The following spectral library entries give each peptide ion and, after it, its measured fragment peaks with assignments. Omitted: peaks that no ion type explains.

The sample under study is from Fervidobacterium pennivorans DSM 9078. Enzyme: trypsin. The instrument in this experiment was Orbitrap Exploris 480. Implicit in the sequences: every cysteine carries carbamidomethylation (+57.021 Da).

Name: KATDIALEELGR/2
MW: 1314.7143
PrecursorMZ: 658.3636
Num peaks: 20
158.092 18 y(1)-NH3
175.119 17 y(1)
183.113 11 b(2)-NH3
200.139 29 b(2)
232.140 8 y(2)
345.226 12 y(3)
416.210 15 b(4)
474.266 10 y(4)
499.759 8 y(9)-NH3++
529.295 11 b(5)
603.311 21 y(5)
649.361 15 p-H2O++
649.854 21 p-NH3++
716.392 26 y(6)
787.427 100 y(7)
900.517 43 y(8)
998.509 58 y(9)-NH3
1015.541 33 y(9)
1116.588 90 y(10)
1187.627 71 y(11)
Match confidence: secure

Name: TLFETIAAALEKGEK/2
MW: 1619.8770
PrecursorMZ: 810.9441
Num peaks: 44
120.081 59 imm F
129.102 25 y(1)-H2O
130.086 7 y(1)-NH3
147.113 14 y(1)
185.128 6 int. IA
186.123 48 int. KG
187.144 100 a(2)
197.128 4 b(2)-H2O
214.118 21 int. AAA
215.139 77 b(2)
233.165 5 int. LF-CO
249.124 11 int. FE-CO
258.145 7 y(2)-H2O
261.160 5 int. LF
276.157 4 y(2)
277.118 29 int. FE
333.177 13 y(3)
360.155 20 int. FET-H2O
362.207 19 b(3)
378.166 18 int. FET
461.272 22 y(4)
463.257 6 a(4)
473.239 9 b(4)-H2O
491.248 10 b(4)
565.824 5 y(11)++
572.302 7 y(5)-H2O
574.287 16 b(5)-H2O
590.313 14 y(5)
592.298 9 b(5)
630.348 4 y(12)++
687.368 6 b(6)-H2O
703.398 16 y(6)
703.879 13 y(13)++
704.385 17 y(13)++ 13C
758.409 4 b(7)-H2O
774.435 30 y(7)
845.472 50 y(8)
916.509 96 y(9)
1029.591 39 y(10)
1130.639 47 y(11)
1241.676 6 y(12)-H2O
1242.663 5 y(12)-NH3
1259.683 30 y(12)
1406.755 31 y(13)
Match confidence: secure

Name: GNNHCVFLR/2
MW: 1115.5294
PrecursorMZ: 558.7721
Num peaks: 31
120.081 34 imm F
155.045 9 b(2)-NH3
158.092 8 y(1)-NH3
172.072 24 b(2)
175.119 53 y(1)
224.114 6 int. NH-CO
252.109 14 int. NH
260.106 4 int. CV
269.088 8 b(3)-NH3
271.176 7 y(2)-NH3
288.203 12 y(2)
298.097 5 int. HC
395.177 18 a(4)
406.147 5 b(4)-NH3
416.218 35 y(6)++
418.245 4 y(3)-NH3
423.173 10 b(4)
435.271 27 y(3)
464.727 10 y(7)-NH3++
473.239 11 y(7)++
521.747 7 y(8)-NH3++
534.339 36 y(4)
550.256 34 p-NH3++
566.176 6 b(5)-NH3
583.203 7 b(5)
677.342 6 y(5)-NH3
682.270 5 b(6)
694.370 100 y(5)
831.430 38 y(6)
928.447 5 y(7)-NH3
945.470 13 y(7)
Match confidence: secure